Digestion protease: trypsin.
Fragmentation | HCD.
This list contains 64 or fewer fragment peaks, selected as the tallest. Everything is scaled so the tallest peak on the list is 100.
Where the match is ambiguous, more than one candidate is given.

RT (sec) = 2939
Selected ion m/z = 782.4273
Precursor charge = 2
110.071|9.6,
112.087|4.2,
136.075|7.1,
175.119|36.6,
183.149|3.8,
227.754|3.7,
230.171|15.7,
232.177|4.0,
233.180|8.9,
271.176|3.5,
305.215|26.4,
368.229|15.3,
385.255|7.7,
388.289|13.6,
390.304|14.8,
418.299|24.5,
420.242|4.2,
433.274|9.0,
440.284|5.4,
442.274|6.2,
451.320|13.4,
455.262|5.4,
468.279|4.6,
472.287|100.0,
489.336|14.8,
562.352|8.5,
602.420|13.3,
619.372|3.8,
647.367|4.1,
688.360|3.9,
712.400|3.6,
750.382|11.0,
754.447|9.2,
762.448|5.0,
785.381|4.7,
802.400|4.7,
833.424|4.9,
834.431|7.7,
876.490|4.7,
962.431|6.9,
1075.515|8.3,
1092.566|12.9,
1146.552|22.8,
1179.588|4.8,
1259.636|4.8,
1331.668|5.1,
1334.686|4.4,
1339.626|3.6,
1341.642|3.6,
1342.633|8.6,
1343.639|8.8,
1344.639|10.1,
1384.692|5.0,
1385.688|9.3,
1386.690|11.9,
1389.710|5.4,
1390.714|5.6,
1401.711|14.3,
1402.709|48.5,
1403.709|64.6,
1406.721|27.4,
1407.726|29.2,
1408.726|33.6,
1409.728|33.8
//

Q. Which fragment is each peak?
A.
| m/z | ion |
|---|---|
| 175.119 | y1 +R |
| 385.255 | y3 +PL |
| 472.287 | y4 +S |
| 688.360 | y6 +TD |
| 802.400 | y7 +N |
| 962.431 | y8 +C[+57.0215] |
| 1075.515 | y9 +L |
| 1146.552 | y10 +A |
| 418.299 | b1 +[+304.2071]-I |
| 489.336 | b2 +A |
| 602.420 | b3 +L |
| 762.448 | b4 +C[+57.0215] |
| 876.490 | b5 +N |
| 1092.566 | b7 +TD |
| 1179.588 | b8 +S |
| 271.176 | y2-NH3 |
| 368.229 | y3-NH3 |
| 455.262 | y4-NH3 |
| 785.381 | y7-NH3 |
| 390.304 | a1 |
| 112.087 | Imm-R-NH3 |
| 305.215 | intact tag |

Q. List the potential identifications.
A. [+304.2071]-IALC[+57.0215]NTDSPLR
Confidence: 99%
Alternatives: none close

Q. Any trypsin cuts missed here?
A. No, none.

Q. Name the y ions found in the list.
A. y1, y3, y4, y6, y7, y8, y9 and y10.

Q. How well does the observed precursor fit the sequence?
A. Calculated m/z 782.4278 implies an error of -0.7 ppm.